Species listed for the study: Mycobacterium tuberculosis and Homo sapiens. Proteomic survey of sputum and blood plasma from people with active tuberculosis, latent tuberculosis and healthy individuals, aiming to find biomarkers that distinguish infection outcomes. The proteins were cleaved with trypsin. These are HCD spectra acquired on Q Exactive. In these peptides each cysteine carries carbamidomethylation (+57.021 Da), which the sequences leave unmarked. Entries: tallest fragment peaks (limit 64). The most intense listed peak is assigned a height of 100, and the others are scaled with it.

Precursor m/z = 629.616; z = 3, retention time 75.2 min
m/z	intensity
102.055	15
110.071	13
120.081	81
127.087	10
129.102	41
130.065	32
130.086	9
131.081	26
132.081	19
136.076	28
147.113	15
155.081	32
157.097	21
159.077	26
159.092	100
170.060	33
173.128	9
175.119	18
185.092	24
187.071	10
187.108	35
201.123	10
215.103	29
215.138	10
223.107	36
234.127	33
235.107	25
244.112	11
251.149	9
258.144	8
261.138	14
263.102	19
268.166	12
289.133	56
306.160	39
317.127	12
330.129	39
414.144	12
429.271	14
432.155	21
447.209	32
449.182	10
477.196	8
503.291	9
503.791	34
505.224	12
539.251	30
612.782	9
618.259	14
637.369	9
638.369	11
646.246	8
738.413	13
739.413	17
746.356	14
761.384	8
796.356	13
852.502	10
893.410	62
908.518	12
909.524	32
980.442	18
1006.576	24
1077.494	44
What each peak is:
| m/z | ion |
|---|---|
| 505.224 | y5 |
| 796.356 | y8 +GPH |
| 893.410 | y9 +P |
| 447.209 | y9++ |
| 980.442 | y10 +S |
| 1077.494 | y11 +P |
| 539.251 | y11++ |
| 612.782 | y12++ +F |
| 449.182 | b3 +WFD |
| 258.144 | y2-H2O |
| 244.112 | y5-H2O++ |
| 306.160 | a2 |
| 330.129 | int(DVD) |
| 477.196 | int(FDVD) |
| 102.055 | immonium E |
| 110.071 | immonium H |
| 120.081 | immonium F |
| 159.092 | immonium W |
Top hit: WFDVDFPSPGPHGGDKE
Certainty: 90%
Elemental formula: C87H115N21O27
Calculated mass: 1885.8271 Da
Intensity explained: 37%
Bonds covered: 7 of 16
Protein's organism: Homo sapiens
Measured neutral mass: 1885.826 Da
Cleavage: one end was not made by the enzyme